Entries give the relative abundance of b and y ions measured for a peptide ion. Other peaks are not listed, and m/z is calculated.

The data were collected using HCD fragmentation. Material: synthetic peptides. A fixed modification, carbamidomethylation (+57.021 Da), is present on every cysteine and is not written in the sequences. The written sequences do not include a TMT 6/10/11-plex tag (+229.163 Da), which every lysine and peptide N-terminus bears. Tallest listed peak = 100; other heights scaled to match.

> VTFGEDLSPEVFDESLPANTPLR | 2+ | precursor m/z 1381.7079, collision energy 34
878.4457 100 [b6]; 1078.5618 69 [b8]
1097.5950 57 [y10]; 329.2386 56 [b1]
768.4363 53 [y7]; 991.5298 39 [b7]
1359.6903 32 [y12]; 430.2863 28 [b2]
763.4188 28 [b5]; 1684.8541 27 [y15]
577.3547 23 [b3]; 968.5524 21 [y9]
385.2558 15 [y3]; 1304.6571 13 [b10]
634.3762 12 [b4]; 1403.7256 12 [b11]
1771.8861 12 [y16]; 1212.6219 11 [y11]
1458.7587 11 [y13]; 1665.8209 11 [b13]
486.3035 9 [y4]; 175.1190 7 [y1]
881.5203 7 [y8]; 1884.9702 7 [y17]
671.3835 5 [y6]; 600.3464 4 [y5]
1587.8013 4 [y14]; 1550.7939 3 [b12]

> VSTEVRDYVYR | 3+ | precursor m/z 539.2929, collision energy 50
175.1190 100 [y1]; 329.2386 39 [b1]
416.2707 38 [b2]; 600.3140 37 [y4]
646.3609 30 [b4]; 517.3184 23 [b3]
508.7823 21 [b7²⁺]; 338.1823 15 [y2]
715.3409 15 [y5]; 437.2507 9 [y3]
451.2689 5 [b6²⁺]; 745.4293 4 [b5]
485.7589 3 [y7²⁺]; 590.3140 2 [b8²⁺]
644.3200 1 [y10²⁺]; 1099.5531 1 [y8]

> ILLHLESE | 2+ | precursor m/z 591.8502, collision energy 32
353.7443 100 [b4²⁺]; 569.4224 60 [b3]
474.8076 57 [b6²⁺]; 706.4813 34 [b4]
410.2863 30 [b5²⁺]; 518.3236 18 [b7²⁺]
456.3383 14 [b2]; 235.0925 13 [y2]
343.2543 6 [b1]; 148.0604 5 [y1]
819.5654 4 [b5]; 614.2780 3 [y5]
364.1351 2 [y3]; 477.2191 2 [y4]

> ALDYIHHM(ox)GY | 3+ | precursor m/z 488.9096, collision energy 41
529.3184 100 [b3]; 692.3817 30 [b4]
805.4657 20 [b5]; 301.2073 17 [b1]
414.2914 14 [b2]; 182.0812 7 [y1]
942.5247 7 [b6]; 523.1970 3 [y4]
239.1026 2 [y2]; 471.7660 2 [b6²⁺]
660.2559 2 [y5]; 386.1380 1 [y3]
540.2954 1 [b7²⁺]

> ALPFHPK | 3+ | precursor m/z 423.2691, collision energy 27
473.3285 100 [y2]; 658.4125 43 [b4]
398.2394 26 [b5²⁺]; 237.1679 22 [y2²⁺]
414.2914 20 [b2]; 305.6974 11 [y3²⁺]
301.2073 2 [b1]; 427.7579 2 [y5²⁺]
511.3441 2 [b3]; 795.4715 2 [b5]
610.3874 1 [y3]

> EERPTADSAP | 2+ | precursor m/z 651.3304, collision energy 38
514.7642 100 [b7²⁺]; 116.0706 35 [y1]
558.2802 28 [b8²⁺]; 593.7987 24 [b9²⁺]
1028.5210 9 [b7]; 187.1077 8 [y2]
359.2128 7 [b1]; 1186.5901 6 [b9]
488.2554 5 [b2]; 943.4479 5 [y9]
1115.5530 5 [b8]; 644.3565 3 [b3]
457.2507 2 [b6²⁺]; 814.4053 2 [y8]
421.7321 1 [b5²⁺]; 658.3043 1 [y7]

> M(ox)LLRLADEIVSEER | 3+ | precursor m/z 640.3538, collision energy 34
304.1616 100 [y2]; 529.8151 52 [b7²⁺]
175.1190 41 [y1]; 861.4312 37 [y7]
808.4500 34 [b12²⁺]; 594.3364 16 [b8²⁺]
732.3887 15 [y6]; 650.8785 14 [b9²⁺]
520.2361 12 [y4]; 380.2411 10 [b4²⁺]
700.4127 9 [b10²⁺]; 743.9286 9 [b11²⁺]
872.9713 8 [b13²⁺]; 771.9279 7 [y13²⁺]
715.3859 4 [y12²⁺]; 976.4582 4 [y8]
1047.4952 4 [y9]; 377.2056 3 [b1]
472.3016 3 [b6²⁺]; 490.2897 3 [b2]
603.3737 3 [b3]; 658.8439 3 [y11²⁺]
1160.5793 3 [y10]

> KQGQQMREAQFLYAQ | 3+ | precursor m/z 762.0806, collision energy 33
147.0764 100 [y1]; 895.9904 68 [b11²⁺]
218.1135 66 [y2]; 952.5325 54 [b12²⁺]
822.4562 43 [b10²⁺]; 1034.0641 30 [b13²⁺]
1069.5826 13 [b14²⁺]; 381.1768 11 [y3]
587.4281 9 [b1]; 758.4269 9 [b9²⁺]
294.2177 5 [b1²⁺]; 722.9084 5 [b8²⁺]
450.7870 4 [b4²⁺]; 358.2470 3 [b2²⁺]
386.7577 3 [b3²⁺]; 514.8163 3 [b5²⁺]
580.3365 2 [b6²⁺]